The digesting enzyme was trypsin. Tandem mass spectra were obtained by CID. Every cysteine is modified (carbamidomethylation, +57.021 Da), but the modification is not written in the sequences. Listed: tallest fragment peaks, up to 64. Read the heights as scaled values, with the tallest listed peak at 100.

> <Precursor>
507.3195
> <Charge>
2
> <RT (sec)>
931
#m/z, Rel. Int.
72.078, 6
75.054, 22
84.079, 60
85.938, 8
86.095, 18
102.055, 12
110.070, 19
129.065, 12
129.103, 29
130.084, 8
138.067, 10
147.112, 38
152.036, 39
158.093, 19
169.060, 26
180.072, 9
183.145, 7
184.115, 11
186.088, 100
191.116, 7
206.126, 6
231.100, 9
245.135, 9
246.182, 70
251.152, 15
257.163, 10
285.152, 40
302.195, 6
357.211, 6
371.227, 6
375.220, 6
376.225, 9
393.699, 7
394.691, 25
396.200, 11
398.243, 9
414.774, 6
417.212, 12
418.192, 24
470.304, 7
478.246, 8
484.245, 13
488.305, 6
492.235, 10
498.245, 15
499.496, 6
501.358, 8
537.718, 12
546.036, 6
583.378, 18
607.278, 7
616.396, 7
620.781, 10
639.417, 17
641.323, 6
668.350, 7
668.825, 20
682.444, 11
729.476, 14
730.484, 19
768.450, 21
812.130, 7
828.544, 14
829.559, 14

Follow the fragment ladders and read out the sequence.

In neutral form, the 2+ precursor at m/z 507.3195 has a mass of 1012.624 Da.

y ladder, read from the C-terminal end, beginning with water plus a proton (19.018):
y1 147.112: +128.094 = K
y2 246.182: +99.070 = V
y3 375.220: +129.038 = E
y4 488.305: +113.085 = L/I
y5 616.396: +128.091 = K
y6 729.476: +113.080 = L/I
y7 828.544: +99.068 = V
Taking the last y ion from MH+ leaves 185.09 = a gap, perhaps A + N, or G + Q

b series (read from the N-terminus; start 1.007, a proton):
b2 186.088: +185.081 = a gap, perhaps A + N, or G + Q
b3 285.152: +99.064 = V
b4 398.243: +113.091 = L/I
b6 639.417: +241.174 = a gap, perhaps K + L/I
b7 768.450: +129.033 = E
From: last b ion; to: whole peptide (MH+ - H2O); difference: 227.17 = a gap, perhaps K + V

Combined: [gap 185.081]VLKLEVK. These steps give only the mass of each gap. Leu and Ile weigh the same, so both are written L.

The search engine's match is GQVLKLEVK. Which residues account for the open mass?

185.081 Da is GQ, whose residues add up to 185.080.
Total: 1012.628 Da calculated, 1012.624 Da from the precursor.

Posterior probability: 99%
Interpreted peaks: 147.11 = y(1), 246.18 = y(2), 375.22 = y(3), 488.31 = y(4), 616.40 = y(5), 729.48 = y(6), 828.54 = y(7), 414.77 = y(7)^2+, 186.09 = b(2), 285.15 = b(3), 398.24 = b(4), 639.42 = b(6), 768.45 = b(7), 130.08 = y(1)-17, 357.21 = y(3)-18, 470.30 = y(4)-18, 169.06 = b(2)-17, 376.23 = b(7)-17^2+, 158.09 = a(2), 257.16 = a(3), 371.23 = int KLE, 72.08 = imm V, 84.08 = imm K-17, 86.10 = imm L/I, 102.06 = imm E